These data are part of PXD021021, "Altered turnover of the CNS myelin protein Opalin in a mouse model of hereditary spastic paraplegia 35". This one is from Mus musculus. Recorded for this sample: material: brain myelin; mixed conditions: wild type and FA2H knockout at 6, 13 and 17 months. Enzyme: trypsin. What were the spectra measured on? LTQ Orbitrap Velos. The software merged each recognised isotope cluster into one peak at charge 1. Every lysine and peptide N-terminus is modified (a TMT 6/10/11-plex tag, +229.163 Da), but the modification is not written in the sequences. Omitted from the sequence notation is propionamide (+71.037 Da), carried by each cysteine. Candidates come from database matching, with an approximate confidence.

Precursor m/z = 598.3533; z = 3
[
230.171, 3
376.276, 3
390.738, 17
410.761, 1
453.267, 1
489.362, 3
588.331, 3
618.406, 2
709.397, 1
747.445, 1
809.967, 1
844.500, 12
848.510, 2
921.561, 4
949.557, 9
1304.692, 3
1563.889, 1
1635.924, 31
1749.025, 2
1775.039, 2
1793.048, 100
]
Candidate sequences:
- KCSTPEEIK | 99%
Chemical formula: C70[13C]12H140N15[15N]3O23S
Monoisotopic mass: 1792.0373 Da
Error: +0.4 ppm
Share of listed intensity explained: 72%
Bond coverage: 6 of 8
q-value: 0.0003
Protein match: Destrin (Dstn, Q9R0P5)
Protein positions: 22-30
Organism: Mus musculus
Precursor neutral mass: 1792.038 Da
Peak labels: {"y1": 376.276, "y2": 489.362, "y3": 618.406, "y4": 747.445, "y5": 844.500, "b3": 848.510, "b4": 949.557, "b6++": 588.331, "b7": 1304.692, "b8++": 709.397, "a4": 921.561, "prec": 1793.048, "cleaved tag": 230.171}